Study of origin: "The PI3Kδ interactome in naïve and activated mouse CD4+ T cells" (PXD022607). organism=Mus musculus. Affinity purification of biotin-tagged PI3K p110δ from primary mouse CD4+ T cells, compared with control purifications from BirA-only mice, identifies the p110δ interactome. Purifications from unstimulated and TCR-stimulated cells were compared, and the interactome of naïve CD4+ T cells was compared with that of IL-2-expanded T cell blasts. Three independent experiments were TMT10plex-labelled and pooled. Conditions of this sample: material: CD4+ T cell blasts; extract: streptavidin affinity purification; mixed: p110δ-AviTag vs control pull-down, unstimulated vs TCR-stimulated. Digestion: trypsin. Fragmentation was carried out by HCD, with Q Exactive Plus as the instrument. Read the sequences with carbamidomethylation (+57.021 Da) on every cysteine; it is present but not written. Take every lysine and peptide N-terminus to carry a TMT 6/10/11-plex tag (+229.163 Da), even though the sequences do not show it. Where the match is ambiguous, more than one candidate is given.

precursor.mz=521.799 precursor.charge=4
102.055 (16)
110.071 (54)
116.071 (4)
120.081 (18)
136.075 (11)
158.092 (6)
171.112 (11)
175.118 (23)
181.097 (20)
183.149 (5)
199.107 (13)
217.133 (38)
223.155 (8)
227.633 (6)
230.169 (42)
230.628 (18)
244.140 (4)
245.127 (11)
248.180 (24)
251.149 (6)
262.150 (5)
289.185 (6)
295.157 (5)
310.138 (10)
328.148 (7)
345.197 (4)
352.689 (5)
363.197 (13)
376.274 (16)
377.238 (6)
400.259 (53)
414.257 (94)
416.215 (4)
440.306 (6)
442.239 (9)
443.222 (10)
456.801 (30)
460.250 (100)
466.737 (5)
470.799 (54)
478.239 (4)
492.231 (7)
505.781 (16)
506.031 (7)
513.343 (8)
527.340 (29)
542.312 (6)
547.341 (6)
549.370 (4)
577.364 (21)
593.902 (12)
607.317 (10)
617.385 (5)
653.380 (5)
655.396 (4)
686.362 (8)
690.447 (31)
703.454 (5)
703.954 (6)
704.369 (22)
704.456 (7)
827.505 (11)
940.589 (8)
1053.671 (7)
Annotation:
175.118	y1+
262.150	y2+
363.197	y3+
460.250	y4+
230.628	y4++
607.317	y5+
704.369	y6+
352.689	y6++
440.306	b2+
577.364	b3+
289.185	b3++
690.447	b4+
827.505	b5+
414.257	b5++
940.589	b6+
470.799	b6++
1053.671	b7+
527.340	b7++
542.312	b12+++
158.092	y1-NH3+
244.140	y2-H2O+
245.127	y2-NH3+
442.239	y4-H2O+
443.222	y4-NH3+
295.157	y5-H2O++
686.362	y6-H2O+
617.385	b9-H2O++
549.370	a3+
171.112	internal PT-CO
181.097	internal PT-H2O
199.107	internal PT
223.155	internal LH-CO
251.149	internal LH
310.138	internal PTE-H2O
328.148	internal PTE
102.055	immonium E
110.071	immonium H
120.081	immonium F
230.169	intact tag
Likeliest peptide: PLHLHIIPTEPFPTSR, 99%
Cleavages seen: 12 of 15; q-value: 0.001; Taxon: Mus musculus; Neutral mass: 2083.167 Da; Order taken from the database: P1-L2, P8-E10